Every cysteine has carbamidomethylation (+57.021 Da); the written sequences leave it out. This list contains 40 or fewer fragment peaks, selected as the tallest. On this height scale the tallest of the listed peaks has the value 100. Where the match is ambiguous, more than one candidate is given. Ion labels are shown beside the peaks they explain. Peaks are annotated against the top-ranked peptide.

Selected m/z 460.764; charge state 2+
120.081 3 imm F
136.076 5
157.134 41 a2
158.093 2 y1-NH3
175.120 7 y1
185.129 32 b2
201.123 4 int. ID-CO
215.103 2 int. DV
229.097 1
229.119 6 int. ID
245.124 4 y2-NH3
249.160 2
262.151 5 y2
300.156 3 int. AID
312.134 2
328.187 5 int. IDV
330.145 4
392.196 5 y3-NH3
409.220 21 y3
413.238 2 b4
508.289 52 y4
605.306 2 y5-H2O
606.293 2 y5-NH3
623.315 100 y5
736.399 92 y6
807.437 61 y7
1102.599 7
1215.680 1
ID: LAIDVFSR (0.99)
Mods: none
Molecular formula: C42H69N11O12
Share of listed intensity explained: 96%
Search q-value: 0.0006
Protein: NCK-interacting protein with SH3 domain isoform X1 (LOC113505827, A0A7E5WUF3)
Species: Trichoplusia ni
Neutral mass: 919.513 Da

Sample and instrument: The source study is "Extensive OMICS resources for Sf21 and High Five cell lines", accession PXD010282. The study's record names Spodoptera frugiperda and Trichoplusia ni. Sample conditions: strain: High Five; material: cells; extract: tryptic peptides, high pH reversed-phase prefractionated; method: MaxQuant Andromeda peak list, HCD FTMS. Proteins were cut into peptides with trypsin. Charge deconvolution was applied to those fragments whose charge was readable.